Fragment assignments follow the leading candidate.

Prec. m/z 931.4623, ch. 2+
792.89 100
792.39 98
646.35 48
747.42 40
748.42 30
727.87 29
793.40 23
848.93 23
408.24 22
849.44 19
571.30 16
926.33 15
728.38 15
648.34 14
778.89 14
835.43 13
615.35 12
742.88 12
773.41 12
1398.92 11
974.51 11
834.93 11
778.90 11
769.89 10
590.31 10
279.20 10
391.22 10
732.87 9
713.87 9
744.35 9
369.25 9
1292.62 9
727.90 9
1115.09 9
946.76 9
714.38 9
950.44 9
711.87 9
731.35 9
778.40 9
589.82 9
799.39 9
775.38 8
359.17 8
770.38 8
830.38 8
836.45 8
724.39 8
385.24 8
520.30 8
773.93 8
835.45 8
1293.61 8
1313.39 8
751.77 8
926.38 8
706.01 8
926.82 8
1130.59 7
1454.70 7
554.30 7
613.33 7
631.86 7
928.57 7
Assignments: {"279.20": "y2", "408.24": "y3", "571.30": "y4", "520.30": "b4", "648.34": "b5", "747.42": "b6", "589.82": "b10++", "646.35": "b11++", "1454.70": "b12", "727.87": "b12++", "792.39": "b13++", "848.93": "b14++", "391.22": "y3-NH3", "554.30": "y4-NH3"}
ID: KDLYQVSNTELYEIF
Est. probability: 99%
Modified residues: none
Theoretical neutral mass: 1860.9145 Da
Error: -2.4 ppm
Matched intensity: 36%
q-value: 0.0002
Source protein: Dihydropyrimidinase-related protein 3 (DPYSL3, Q14195)
Position in protein: 171-185
Protein's organism: Homo sapiens

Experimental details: Sample source (organism): Homo sapiens. Recorded for this sample: material: neural retina; clinical group: healthy (no visual impairment). The sample was digested using chymotrypsin. The experiment used timsTOF Pro 2 as its mass spectrometer. Fragment tolerance: 0.5 m/z.